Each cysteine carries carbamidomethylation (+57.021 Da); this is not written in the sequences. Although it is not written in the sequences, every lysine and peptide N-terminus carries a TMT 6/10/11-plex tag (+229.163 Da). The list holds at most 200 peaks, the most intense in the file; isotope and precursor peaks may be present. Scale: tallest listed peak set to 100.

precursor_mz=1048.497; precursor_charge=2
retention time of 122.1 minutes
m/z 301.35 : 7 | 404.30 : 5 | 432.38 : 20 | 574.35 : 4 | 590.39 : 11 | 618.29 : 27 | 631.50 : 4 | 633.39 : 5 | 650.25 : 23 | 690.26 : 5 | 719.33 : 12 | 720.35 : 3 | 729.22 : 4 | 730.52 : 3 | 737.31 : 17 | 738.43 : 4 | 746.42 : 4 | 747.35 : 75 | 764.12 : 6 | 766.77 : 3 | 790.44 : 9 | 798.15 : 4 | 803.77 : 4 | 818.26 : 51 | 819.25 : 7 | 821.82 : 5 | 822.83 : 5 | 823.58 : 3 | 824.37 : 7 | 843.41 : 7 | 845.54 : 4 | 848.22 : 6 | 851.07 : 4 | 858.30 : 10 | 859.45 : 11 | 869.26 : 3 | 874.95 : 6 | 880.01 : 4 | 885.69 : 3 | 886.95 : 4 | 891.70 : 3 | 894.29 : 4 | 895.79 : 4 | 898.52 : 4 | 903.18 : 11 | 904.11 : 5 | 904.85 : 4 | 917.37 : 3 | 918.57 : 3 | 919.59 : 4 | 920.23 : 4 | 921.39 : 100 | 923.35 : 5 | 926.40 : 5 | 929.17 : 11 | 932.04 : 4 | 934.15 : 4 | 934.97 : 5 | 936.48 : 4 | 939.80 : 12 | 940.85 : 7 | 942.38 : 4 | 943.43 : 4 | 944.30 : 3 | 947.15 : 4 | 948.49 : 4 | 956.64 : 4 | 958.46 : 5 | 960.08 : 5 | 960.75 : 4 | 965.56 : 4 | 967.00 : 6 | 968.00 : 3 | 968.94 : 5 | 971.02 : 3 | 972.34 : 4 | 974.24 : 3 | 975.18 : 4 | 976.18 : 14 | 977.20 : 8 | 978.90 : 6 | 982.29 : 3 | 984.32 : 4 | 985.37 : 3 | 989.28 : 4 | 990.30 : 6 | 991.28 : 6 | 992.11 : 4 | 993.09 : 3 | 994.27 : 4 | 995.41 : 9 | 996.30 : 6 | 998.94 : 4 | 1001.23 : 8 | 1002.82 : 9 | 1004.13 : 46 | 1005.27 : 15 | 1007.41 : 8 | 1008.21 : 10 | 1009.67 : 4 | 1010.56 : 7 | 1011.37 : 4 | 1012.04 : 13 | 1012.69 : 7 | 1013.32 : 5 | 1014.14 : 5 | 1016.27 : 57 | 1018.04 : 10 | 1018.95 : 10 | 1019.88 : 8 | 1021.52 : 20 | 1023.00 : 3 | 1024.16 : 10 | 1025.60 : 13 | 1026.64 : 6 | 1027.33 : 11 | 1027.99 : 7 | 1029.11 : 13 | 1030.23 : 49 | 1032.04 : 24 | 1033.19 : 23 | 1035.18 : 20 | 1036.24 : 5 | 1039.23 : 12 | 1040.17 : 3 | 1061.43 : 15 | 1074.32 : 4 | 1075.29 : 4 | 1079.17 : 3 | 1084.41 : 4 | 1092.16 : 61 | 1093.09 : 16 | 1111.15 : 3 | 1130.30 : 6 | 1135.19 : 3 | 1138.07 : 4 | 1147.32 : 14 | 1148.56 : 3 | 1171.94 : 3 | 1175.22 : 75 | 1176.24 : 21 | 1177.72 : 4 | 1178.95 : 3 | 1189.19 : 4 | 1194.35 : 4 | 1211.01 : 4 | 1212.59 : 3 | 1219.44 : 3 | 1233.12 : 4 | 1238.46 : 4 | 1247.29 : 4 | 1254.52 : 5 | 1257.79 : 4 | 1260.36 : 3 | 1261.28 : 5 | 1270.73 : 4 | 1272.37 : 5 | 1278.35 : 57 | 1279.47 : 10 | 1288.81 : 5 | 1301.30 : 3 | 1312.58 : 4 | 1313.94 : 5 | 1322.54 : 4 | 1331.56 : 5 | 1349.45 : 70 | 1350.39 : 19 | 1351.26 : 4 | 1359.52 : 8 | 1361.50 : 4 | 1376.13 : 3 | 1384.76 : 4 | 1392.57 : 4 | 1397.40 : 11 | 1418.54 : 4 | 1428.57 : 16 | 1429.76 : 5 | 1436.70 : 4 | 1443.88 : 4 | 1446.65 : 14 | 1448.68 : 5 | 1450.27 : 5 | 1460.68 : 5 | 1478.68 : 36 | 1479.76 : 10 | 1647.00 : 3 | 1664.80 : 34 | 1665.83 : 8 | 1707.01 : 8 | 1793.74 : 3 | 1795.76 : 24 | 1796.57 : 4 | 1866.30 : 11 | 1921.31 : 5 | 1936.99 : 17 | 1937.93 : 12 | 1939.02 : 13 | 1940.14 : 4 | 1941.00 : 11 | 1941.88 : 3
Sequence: AMWEAWGNPSSPYSAGR
Confidence: secure
Modified residues: only the fixed ones
Elemental formula: C91[13C]4H135N24[15N]O27S
Share of listed intensity explained: 49%
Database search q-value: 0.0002
Residues the ladder does not order: P12-S14, A15-R17
What each peak is: 432.38: b2 | 590.39: a3 | 618.29: b3 | 650.25: y6 | 719.33: a4 or y7-H2O | 729.22: b4-H2O | 737.31: y7 | 738.43: y7 13C | 747.35: b4 | 790.44: a5 | 818.26: b5 | 819.25: b5 13C | 824.37: y8 | 921.39: y9 | 1004.13: b6 | 1005.27: b6 13C | 1035.18: y10 | 1036.24: y10 13C | 1039.23: precursor-H2O^2 | 1061.43: b7 | 1092.16: y11 | 1093.09: y11 13C | 1175.22: b8 | 1176.24: b8 13C | 1254.52: b9-H2O | 1278.35: y12 | 1279.47: y12 13C | 1349.45: y13 | 1350.39: y13 13C | 1359.52: b10 | 1428.57: b11-H2O | 1429.76: b11-H2O 13C | 1446.65: b11 | 1460.68: y14-H2O | 1478.68: y14 | 1479.76: y14 13C | 1664.80: y15 | 1665.83: y15 13C | 1793.74: b14 | 1795.76: y16 | 1796.57: y16 13C

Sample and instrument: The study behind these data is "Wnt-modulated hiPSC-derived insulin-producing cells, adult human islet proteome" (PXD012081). Source organism: Homo sapiens. Experimental condition: run type: fraction series; material: hiPSC-derived pancreatic endocrine cells and adult pancreatic islets (mixed in TMT pool); extract: basic pH reversed-phase peptide fraction. Digestion of the proteins employed trypsin. Mass spectrometer Orbitrap Fusion, fragmentation CID. The fragment scans are low resolution (about ±0.5 m/z).